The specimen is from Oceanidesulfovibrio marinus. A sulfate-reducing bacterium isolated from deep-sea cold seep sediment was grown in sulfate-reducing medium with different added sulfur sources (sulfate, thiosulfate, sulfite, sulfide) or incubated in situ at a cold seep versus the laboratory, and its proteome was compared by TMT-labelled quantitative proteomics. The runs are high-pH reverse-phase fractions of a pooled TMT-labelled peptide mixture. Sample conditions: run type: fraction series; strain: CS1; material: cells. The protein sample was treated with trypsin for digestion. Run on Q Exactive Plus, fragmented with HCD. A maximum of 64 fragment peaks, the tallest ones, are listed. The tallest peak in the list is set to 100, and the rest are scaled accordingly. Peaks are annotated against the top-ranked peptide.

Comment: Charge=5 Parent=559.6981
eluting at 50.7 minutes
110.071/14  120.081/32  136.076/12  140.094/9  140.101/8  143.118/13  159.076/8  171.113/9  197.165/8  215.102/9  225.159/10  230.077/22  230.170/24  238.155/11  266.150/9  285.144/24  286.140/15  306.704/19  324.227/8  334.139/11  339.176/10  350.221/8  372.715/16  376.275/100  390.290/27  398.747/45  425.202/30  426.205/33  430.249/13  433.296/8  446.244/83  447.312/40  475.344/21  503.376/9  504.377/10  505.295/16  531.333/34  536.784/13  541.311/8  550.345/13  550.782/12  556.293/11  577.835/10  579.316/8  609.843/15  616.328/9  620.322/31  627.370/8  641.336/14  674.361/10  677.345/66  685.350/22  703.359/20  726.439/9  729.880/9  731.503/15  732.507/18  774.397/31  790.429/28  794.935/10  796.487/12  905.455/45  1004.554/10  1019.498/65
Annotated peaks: 376.275 [y1]; 398.747 [y5++]; 120.081 [imm. F]; 774.397 [b5]; 230.170 [intact tag]; 685.350 [b4-H2O]; 475.344 [y2]; 703.359 [b4]; 306.704 [y3++]; 286.140 [internal-AVD]; 609.843 [y9++]; 110.071 [imm. H]; 641.336 [y15+++]; 430.249 [b2]; 796.487 [y5]; 334.139 [internal-DAF]; 556.293 [parent-NH3^5]; 794.935 [y12++]; 674.361 [y10++]; 729.880 [y11-NH3++]; 616.328 [b3]; 350.221 [y4++]; 541.311 [y8++]; 579.316 [y13+++]
Peptide matches:
- (+229.16)-AEWSAVDAFIQEHGLDPSHVK(+229.16) [confident]
Modifications: a TMT 6/10/11-plex tag on the N-terminus and a TMT 6/10/11-plex tag on K21; Chemical formula: C121[13C]8H194N30[15N]2O37; Calculated monoisotopic mass: 2793.4492 Da; Matched intensity: 37%; Backbone bonds with an ion: 15 of 20; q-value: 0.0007; Order not shown by the fragments: A1-E2, D7-A8, I10-Q11, G14-D16